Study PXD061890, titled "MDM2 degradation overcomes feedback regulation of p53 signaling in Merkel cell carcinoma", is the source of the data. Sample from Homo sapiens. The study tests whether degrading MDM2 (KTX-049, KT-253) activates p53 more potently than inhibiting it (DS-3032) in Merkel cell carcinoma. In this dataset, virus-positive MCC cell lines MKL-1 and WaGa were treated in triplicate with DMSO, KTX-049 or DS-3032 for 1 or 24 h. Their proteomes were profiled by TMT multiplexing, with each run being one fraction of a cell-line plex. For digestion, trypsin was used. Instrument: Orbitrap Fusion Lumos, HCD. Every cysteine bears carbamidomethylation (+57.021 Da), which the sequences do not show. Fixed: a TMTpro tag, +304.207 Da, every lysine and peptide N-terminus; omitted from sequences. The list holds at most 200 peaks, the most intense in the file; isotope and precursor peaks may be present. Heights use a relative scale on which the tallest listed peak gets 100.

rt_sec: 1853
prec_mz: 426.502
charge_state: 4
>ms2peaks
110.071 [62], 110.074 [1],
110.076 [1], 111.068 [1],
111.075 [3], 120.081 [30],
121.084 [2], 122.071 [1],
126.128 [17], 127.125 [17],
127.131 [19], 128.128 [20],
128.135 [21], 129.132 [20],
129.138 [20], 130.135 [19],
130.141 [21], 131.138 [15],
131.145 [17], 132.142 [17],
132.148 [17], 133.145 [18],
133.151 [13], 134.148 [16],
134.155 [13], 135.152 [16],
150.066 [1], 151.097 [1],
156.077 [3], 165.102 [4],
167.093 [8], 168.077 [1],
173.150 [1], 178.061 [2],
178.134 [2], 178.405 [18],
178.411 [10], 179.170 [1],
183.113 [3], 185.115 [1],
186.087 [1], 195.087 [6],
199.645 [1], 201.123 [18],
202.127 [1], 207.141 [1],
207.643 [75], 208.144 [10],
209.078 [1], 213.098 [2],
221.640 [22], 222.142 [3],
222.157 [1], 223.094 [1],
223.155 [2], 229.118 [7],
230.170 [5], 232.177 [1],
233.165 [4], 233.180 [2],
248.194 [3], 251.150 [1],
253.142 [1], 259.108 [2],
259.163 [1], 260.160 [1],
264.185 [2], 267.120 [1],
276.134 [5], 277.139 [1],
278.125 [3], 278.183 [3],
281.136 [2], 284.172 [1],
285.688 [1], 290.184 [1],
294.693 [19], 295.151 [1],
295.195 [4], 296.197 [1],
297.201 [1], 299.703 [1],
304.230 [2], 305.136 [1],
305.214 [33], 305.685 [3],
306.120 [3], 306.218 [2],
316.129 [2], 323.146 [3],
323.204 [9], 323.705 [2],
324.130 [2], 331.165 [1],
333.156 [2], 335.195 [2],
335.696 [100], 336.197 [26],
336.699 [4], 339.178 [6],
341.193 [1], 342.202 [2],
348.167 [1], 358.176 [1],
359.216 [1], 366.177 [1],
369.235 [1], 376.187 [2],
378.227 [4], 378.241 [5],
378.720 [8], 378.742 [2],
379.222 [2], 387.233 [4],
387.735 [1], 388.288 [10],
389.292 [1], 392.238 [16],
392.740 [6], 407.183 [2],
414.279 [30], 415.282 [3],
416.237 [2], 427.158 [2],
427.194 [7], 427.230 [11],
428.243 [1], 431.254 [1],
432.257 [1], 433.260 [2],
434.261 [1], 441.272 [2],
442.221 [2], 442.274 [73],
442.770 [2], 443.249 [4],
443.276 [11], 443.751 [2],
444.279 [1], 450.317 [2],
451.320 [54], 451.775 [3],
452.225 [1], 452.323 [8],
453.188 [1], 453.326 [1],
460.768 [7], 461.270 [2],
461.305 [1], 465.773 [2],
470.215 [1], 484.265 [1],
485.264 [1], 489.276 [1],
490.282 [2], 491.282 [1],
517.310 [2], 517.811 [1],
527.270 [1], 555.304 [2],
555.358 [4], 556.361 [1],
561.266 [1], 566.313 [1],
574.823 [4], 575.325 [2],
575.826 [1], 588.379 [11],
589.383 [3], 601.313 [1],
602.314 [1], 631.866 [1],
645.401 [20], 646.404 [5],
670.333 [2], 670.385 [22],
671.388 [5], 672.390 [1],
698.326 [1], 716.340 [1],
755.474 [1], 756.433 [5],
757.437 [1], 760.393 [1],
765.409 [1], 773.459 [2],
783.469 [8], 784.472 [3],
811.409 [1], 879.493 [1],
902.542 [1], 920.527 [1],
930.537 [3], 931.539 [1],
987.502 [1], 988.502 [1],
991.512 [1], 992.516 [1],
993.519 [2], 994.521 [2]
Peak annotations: 451.320 is y1 +K, 588.379 is y2 +H, 294.693 is y2++, 645.401 is y3 +G, 323.204 is y3++, 773.459 is y4 +Q, 387.233 is y4++, 920.527 is y5 +F, 460.768 is y5++, 517.310 is y6++ +L, 574.823 is y7++ +D, 442.274 is b1 +H, 221.640 is b1++, 555.358 is b2 +L, 278.183 is b2++, 670.385 is b3 +D, 335.696 is b3++, 783.469 is b4 +L, 392.238 is b4++, 930.537 is b5 +F, 465.773 is b5++, 756.433 is y4-NH3, 378.720 is y4-NH3++, 566.313 is y7-NH3++, 414.279 is a1, 755.474 is a4, 902.542 is a5, 167.093 is GH-CO internal, 186.087 is QG internal, 195.087 is GH internal, 201.123 is LD-CO internal, 229.118 is LD internal, 276.134 is FQ internal, 323.146 is QGH internal, 333.156 is FQG internal, 342.202 is LDL internal, 376.187 is DLF internal, 470.215 is FQGH internal, 110.071 is imm H, 120.081 is imm F, 305.214 is intact tag, 126.128 is reporter ion, 127.125 is reporter ion, 127.131 is reporter ion, 128.128 is reporter ion, 128.135 is reporter ion, 129.132 is reporter ion, 129.138 is reporter ion, 130.135 is reporter ion, 130.141 is reporter ion, 131.138 is reporter ion, 131.145 is reporter ion, 132.142 is reporter ion, 132.148 is reporter ion, 133.145 is reporter ion, 133.151 is reporter ion, 134.148 is reporter ion, 134.155 is reporter ion, 135.152 is reporter ion, 121.084 is imm F isotope, 202.127 is LD-CO internal isotope, 222.142 is b1++ isotope, 277.139 is FQ internal isotope, 295.195 is y2++ isotope, 306.218 is intact tag isotope, 323.705 is y3++ isotope, 336.197 is b3++ isotope, 336.699 is b3++ 2nd isotope, 379.222 is y4-NH3++ isotope, 387.735 is y4++ isotope, 392.740 is b4++ isotope, 415.282 is a1 isotope, 443.276 is b1 isotope, 444.279 is b1 2nd isotope, 452.323 is y1 isotope, 453.326 is y1 2nd isotope, 461.270 is y5++ isotope, 517.811 is y6++ isotope, 556.361 is b2 isotope, 575.325 is y7++ isotope, 575.826 is y7++ 2nd isotope, 589.383 is y2 isotope, 646.404 is y3 isotope, 671.388 is b3 isotope, 672.390 is b3 2nd isotope, 757.437 is y4-NH3 isotope, 784.472 is b4 isotope, 931.539 is b5 isotope
Best candidate: HLDLFQGHK
Posterior probability: 0.99
Theoretical neutral mass: 1701.9812 Da; Explained intensity: 76%; Cleavages seen: 8 of 8; Species: Homo sapiens